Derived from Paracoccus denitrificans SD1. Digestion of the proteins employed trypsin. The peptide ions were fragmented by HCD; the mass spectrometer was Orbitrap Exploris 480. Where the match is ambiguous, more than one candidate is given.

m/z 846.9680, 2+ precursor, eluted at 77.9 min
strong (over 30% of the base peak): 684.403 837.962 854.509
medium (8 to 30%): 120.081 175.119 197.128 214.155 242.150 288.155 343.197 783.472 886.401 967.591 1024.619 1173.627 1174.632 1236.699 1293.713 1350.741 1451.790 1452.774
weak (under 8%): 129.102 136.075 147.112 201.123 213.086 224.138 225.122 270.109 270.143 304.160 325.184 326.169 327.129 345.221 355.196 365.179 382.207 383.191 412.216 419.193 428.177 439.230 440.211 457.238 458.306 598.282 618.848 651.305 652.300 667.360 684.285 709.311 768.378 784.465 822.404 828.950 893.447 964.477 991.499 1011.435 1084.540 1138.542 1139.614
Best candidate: QLTGGPDGIAVPELGLR, 99%
PTMs: none | Error: +0.5 ppm | Matched intensity: 74% | Cleavages seen: 12 of 16 | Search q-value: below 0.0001 | From protein: Amino acid/amide ABC transporter membrane protein 2, HAAT family (Pden_4795, A1BBG2) | Organism: Paracoccus denitrificans | Order not shown by the fragments: Q1-L2, P6-D7, P12-E13, G15-L16
What each peak is: {"y1": 175.119, "internal VP": 197.128, "internal PD": 213.086, "a2": 214.155, "b2-H2O": 224.138, "b2-NH3": 225.122, "b2": 242.150, "internal GPD": 270.109, "b3-H2O": 325.184, "b3-NH3": 326.169, "internal GGPD": 327.129, "b3": 343.197, "y3": 345.221, "b4-H2O": 382.207, "b4-NH3": 383.191, "b5-H2O": 439.230, "b5-NH3": 440.211, "b5": 457.238, "y4": 458.306, "y12^2": 618.848, "b7-H2O": 651.305, "b7-NH3": 652.300, "y14-NH3^2": 667.360, "y6": 684.403, "b8-NH3": 709.311, "y7": 783.472, "b9-NH3": 822.404, "prec-H2O^2": 837.962, "y8": 854.509, "b10-NH3": 893.447, "y9": 967.591, "y10": 1024.619, "y12": 1236.699, "y13": 1293.713, "y14": 1350.741, "y15": 1451.790}